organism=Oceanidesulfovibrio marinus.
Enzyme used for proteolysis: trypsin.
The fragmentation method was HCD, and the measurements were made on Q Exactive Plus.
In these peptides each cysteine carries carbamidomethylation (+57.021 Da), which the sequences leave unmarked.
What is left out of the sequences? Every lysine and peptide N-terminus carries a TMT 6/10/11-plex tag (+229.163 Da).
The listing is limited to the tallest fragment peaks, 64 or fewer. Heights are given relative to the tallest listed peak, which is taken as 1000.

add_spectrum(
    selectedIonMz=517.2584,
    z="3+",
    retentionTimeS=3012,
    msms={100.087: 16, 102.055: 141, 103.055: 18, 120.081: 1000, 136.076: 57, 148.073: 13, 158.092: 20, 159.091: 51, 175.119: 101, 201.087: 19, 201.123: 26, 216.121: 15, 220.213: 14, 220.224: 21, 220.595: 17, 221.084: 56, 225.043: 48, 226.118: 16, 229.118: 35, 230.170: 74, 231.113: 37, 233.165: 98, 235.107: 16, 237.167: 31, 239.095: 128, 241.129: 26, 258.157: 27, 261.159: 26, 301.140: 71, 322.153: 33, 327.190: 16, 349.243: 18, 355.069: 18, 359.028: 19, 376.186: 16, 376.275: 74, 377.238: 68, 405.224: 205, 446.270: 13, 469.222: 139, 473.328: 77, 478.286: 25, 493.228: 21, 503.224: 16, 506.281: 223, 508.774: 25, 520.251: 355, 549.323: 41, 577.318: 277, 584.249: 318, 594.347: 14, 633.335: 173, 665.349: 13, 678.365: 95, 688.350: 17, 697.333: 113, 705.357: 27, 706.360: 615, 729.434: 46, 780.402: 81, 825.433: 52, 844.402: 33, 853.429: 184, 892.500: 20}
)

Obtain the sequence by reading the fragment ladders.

Precursor m/z 517.2584 at 3+ works out to 1548.753 Da neutral mass.

In the y series, reading runs from the C-terminus and begins at water plus a proton (19.018):
y1 175.119: +156.101 = R
y2 322.153: +147.034 = M(+15.99)
y3 469.222: +147.069 = F
y4 584.249: +115.027 = D
y5 697.333: +113.084 = L/I
y6 844.402: +147.069 = F
From the last y ion to the whole peptide (MH+): 705.36 = a stretch of undetermined residues

Starting from a proton (1.007), the b series reads from the N-terminus:
b1 377.238: +376.231 = F with the terminal +229.16
b2 506.281: +129.043 = E
b3 577.318: +71.037 = A
b4 706.360: +129.042 = E
b5 853.429: +147.069 = F

The sequence assigned to this spectrum is FEAEFLDFM(ox)R, and its computed mass is 1548.749 Da. Caveat: nothing in these steps tells L from I.

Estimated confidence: almost certain, 99%
Peak assignments: 175.12 y1 +R, 322.15 y2 +M(ox), 469.22 y3 +F, 584.25 y4 +D, 697.33 y5 +L, 844.40 y6 +F, 377.24 b1 +F, 506.28 b2 +E, 577.32 b3 +A, 706.36 b4 +E, 853.43 b5 +F, 158.09 y1-NH3, 258.16 y2-CH4SO, 405.22 y3-CH4SO, 520.25 y4-CH4SO, 633.34 y5-CH4SO, 780.40 y6-CH4SO, 688.35 b4-H2O, 349.24 a1, 478.29 a2, 549.32 a3, 678.37 a4, 825.43 a5, 201.09 EA internal, 201.12 LD-CO internal, 229.12 LD internal, 233.17 FL-CO internal, 261.16 FL internal, 376.19 FLD internal, 102.06 E immonium, 120.08 F immonium, 230.17 tag ion